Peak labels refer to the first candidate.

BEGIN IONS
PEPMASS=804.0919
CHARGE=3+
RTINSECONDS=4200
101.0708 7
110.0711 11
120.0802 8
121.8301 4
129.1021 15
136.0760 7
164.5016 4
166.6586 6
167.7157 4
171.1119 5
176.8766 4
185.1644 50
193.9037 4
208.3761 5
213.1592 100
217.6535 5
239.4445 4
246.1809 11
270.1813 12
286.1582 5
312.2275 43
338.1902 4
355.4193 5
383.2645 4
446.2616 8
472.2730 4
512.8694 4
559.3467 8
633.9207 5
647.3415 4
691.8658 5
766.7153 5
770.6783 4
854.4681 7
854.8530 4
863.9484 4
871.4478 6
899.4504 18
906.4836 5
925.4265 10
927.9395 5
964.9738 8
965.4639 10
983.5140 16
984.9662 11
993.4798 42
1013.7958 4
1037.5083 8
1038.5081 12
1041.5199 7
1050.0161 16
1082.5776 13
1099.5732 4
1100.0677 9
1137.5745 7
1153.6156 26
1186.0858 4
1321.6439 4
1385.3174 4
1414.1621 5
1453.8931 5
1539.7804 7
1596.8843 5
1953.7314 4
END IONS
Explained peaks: 213.1592 [b2], 185.1644 [a2], 312.2275 [b3], 993.4798 [y20^2], 1153.6156 [y11], 899.4504 [y18^2], 983.5140 [y9], 1050.0161 [y21^2], 1082.5776 [y10], 270.1813 [int(VIG)], 984.9662 [y20-NH3^2], 246.1809 [y2], 110.0711 [imm. H], 1100.0677 [y22^2 iso1], 446.2616 [y4], 559.3467 [y5], 964.9738 [y19^2], 854.4681 [y8], 1539.7804 [y15], 1041.5199 [y21-NH3^2], 171.1119 [int(IG)], 1099.5732 [y22^2], 383.2645 [int(LVIG)]
Likeliest peptide: VLVIGMGNSGTDIAVEASHLAEKV (99%)
PTMs: none; Molecular formula: C104H176N28O35S; Calculated monoisotopic mass: 2409.2574 Da; Error: -1.4 ppm; From protein: Flavin-containing monooxygenase 1 (FMO1, Q01740); Location: 187-210; Protein's organism: Homo sapiens

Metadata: organism=Homo sapiens. Sample conditions: clinical group: histologically normal; time: adult; material: kidney; extract: SDS-PAGE gel protein fractionation; method: gel fractionation, LTQ Orbitrap Velos; fraction: 13. Fragmentation: HCD.